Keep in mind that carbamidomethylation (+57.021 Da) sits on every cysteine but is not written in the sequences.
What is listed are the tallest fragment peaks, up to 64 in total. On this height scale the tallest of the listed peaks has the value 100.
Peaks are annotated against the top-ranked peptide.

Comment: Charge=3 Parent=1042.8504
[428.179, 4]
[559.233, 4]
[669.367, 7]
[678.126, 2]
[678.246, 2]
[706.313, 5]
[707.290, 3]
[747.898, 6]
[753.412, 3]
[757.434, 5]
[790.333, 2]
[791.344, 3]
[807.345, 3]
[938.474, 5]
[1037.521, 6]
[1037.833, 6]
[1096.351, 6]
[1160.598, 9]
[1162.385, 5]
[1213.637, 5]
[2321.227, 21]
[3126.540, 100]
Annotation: 747.898 [y16^2], 1160.598 [y25^2], 559.233 [b5], 706.313 [b6], 807.345 [b7], 790.333 [b7-NH3], 3126.540 [parent]
Ranked matches: {"SDIENFTPSAQAQTAASAPAAKQEASAPAAPK": 0.60}
Precursor neutral mass: 3125.529 Da

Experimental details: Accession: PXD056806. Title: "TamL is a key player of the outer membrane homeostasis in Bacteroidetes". Sample from Flavobacterium johnsoniae. Sample details: medium: CYE medium. Protease used: trypsin. MS instrument: timsTOF Pro.